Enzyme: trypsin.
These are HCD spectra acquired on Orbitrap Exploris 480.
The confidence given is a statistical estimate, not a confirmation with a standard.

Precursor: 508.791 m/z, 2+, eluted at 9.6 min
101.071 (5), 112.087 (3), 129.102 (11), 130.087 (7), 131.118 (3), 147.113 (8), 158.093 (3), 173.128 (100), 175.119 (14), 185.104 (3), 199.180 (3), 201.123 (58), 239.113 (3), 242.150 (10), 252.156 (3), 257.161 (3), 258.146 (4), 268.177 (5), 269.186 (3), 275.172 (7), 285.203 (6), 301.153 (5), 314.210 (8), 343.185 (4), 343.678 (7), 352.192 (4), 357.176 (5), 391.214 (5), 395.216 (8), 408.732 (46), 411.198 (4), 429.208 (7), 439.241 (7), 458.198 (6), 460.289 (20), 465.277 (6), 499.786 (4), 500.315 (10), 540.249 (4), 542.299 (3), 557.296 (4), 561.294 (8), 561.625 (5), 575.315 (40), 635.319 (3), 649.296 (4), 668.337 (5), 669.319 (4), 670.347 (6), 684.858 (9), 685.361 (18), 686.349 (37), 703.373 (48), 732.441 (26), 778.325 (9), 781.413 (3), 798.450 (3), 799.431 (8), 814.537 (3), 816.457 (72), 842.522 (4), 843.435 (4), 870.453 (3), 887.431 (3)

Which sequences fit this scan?
SLLQDGKQK
Estimated probability: 0.99
Not ruled out: n/a

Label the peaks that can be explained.
101.071	immonium Q
129.102	y1-H2O
130.087	y1-NH3
147.113	y1
173.128	a2
201.123	b2
242.150	int. LQ
257.161	y2-H2O
258.146	y2-NH3
275.172	y2
301.153	int. DGK
314.210	b3
343.185	y6-H2O++
343.678	y6-NH3++
352.192	y6++
357.176	int. LQD
408.732	y7++
429.208	int. QDGK
460.289	y4
465.277	y8++
499.786	p-H2O++
557.296	b5
575.315	y5
685.361	y6-H2O
686.349	y6-NH3
703.373	y6
798.450	y7-H2O
799.431	y7-NH3
816.457	y7

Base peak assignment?
m/z 173.128, ion a2, the first 2 residues (SL), charge 1+, minus CO.

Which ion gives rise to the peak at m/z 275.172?
m/z 275.172: y2, the last 2 residues (QK), charge 1+.